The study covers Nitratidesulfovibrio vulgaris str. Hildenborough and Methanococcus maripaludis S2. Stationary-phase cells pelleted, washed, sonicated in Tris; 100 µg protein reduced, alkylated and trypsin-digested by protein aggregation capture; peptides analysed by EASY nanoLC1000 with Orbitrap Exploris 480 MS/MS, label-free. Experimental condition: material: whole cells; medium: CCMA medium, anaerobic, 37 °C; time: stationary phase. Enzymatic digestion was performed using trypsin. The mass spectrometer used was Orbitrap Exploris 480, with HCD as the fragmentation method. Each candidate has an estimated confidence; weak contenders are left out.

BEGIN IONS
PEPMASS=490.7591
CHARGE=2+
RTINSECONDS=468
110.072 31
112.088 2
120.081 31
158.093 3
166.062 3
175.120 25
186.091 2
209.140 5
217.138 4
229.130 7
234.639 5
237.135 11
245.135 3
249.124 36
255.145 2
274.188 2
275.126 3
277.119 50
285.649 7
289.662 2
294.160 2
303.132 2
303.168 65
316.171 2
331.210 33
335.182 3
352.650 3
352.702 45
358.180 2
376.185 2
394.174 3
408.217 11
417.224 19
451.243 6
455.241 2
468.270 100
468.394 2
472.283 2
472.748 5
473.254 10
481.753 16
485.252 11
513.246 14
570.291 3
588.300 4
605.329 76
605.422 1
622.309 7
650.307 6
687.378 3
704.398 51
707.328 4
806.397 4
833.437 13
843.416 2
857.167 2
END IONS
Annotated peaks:
175.120	y1 +R
274.188	y2 +V
331.210	y3 +G
468.270	y4 +H
234.639	y4^2
605.329	y5 +H
303.168	y5^2
704.398	y6 +V
352.702	y6^2
833.437	y7 +E
417.224	y7^2
277.119	b2 +FE
376.185	b3 +V
513.246	b4 +H
650.307	b5 +H
707.328	b6 +G
806.397	b7 +V
158.093	y1-17
451.243	y4-17
588.300	y5-17
408.217	y7-18^2
358.180	b3-18
249.124	a2
485.252	a4
622.309	a5
481.753	precursor-18^2
209.140	VH-28 internal
237.135	VH internal
275.126	HH internal
110.072	immonium H
112.088	immonium R-17
120.081	immonium F
Peptide candidates:
  FEVHHGVR [0.99]
Precursor mass error: +4.9 ppm